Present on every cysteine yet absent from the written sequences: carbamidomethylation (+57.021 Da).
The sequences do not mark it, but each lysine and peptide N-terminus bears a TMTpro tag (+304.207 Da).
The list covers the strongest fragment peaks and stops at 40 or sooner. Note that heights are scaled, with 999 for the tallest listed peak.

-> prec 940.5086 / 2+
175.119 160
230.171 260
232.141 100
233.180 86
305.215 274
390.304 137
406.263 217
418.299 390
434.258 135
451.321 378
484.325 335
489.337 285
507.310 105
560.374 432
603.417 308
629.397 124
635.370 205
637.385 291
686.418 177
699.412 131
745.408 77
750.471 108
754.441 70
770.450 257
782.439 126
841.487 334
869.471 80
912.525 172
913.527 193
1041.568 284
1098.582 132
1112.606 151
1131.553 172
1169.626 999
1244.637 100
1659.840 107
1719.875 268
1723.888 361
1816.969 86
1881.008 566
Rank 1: TTQFSCTLGEK
P(correct): 99%
Formula: C69[13C]14H136N16[15N]4O26S
Mass error: +1.1 ppm
Matched intensity: 22%
Bonds covered: 8 of 10
Source protein: Fatty acid-binding protein 5 (FABP5, Q01469)
Location: 62-72
Taxon: Homo sapiens
Precursor neutral mass: 1879.003 Da
Order not shown by the fragments: C6-T7, G9-E10
Annotated peaks:
- 451.321: y1
- 637.385: y3
- 750.471: y4
- 1098.582: y7
- 406.263: b1
- 507.310: b2
- 635.370: b3
- 782.439: b4
- 869.471: b5
- 754.441: a4
- 305.215: intact tag

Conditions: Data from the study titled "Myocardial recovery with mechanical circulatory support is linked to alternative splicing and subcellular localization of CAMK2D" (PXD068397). organism=Homo sapiens. Digestion was done with trypsin. Run on Q Exactive HF-X. These are deconvoluted peaks, so an ion of higher charge, the precursor included, can appear at its 1+ m/z.